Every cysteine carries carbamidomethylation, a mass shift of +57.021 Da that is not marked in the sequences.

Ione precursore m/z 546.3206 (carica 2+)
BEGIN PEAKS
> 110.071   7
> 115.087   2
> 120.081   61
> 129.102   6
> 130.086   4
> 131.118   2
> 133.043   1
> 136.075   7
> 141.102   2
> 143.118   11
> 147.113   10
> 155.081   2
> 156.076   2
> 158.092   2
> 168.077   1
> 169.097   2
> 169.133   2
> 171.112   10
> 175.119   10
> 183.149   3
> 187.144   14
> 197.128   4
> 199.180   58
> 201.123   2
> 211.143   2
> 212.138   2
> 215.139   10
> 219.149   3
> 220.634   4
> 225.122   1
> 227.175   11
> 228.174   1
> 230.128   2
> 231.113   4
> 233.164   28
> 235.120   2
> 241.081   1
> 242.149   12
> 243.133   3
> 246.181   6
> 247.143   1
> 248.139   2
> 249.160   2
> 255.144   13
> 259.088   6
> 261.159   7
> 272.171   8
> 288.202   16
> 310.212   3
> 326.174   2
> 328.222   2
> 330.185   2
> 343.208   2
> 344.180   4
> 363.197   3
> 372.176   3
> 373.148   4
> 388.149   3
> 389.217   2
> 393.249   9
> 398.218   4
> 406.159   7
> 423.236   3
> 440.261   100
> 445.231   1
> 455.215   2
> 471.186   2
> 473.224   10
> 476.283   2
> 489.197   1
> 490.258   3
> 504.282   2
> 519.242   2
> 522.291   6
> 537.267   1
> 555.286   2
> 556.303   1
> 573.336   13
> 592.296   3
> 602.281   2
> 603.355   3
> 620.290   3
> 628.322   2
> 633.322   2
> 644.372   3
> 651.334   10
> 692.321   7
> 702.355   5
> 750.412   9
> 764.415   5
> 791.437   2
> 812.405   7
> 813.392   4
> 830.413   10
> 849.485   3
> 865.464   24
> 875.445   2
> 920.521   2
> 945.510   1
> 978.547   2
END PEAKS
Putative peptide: LITIEEFVK, high, 99%
Mods: none | Elemental formula: C52H86N10O15 | Matched intensity: 37% | Bonds covered: 8 of 8 | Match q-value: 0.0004 | Order taken from the database: none
Peak assignments: 120.08 (imm. F); 129.10 (y(1)-H2O); 130.09 (y(1)-NH3); 147.11 (y(1)); 199.18 (a(2)); 227.18 (b(2)); 246.18 (y(2)); 310.21 (b(3)-H2O); 326.17 (y(5) 2+); 328.22 (b(3)); 344.18 (int TIE); 372.18 (int IEE); 388.15 (int EEF-H2O); 393.25 (y(3)); 406.16 (int EEF); 473.22 (int TIEE); 504.28 (y(4)-H2O); 519.24 (int IEEF); 522.29 (y(4)); 633.32 (y(5)-H2O); 651.33 (y(5)); 764.42 (y(6)); 865.46 (y(7)); 978.55 (y(8))

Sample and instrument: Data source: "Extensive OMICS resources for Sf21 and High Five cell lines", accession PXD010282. Species listed for the study: Spodoptera frugiperda and Trichoplusia ni. The sample: strain: Sf21; material: cells; extract: tryptic peptides, high pH reversed-phase prefractionated; method: MaxQuant Andromeda peak list, HCD FTMS. The sample was digested using trypsin. The peak lists were processed by MaxQuant, which moves fragments of known charge to their 1+ m/z.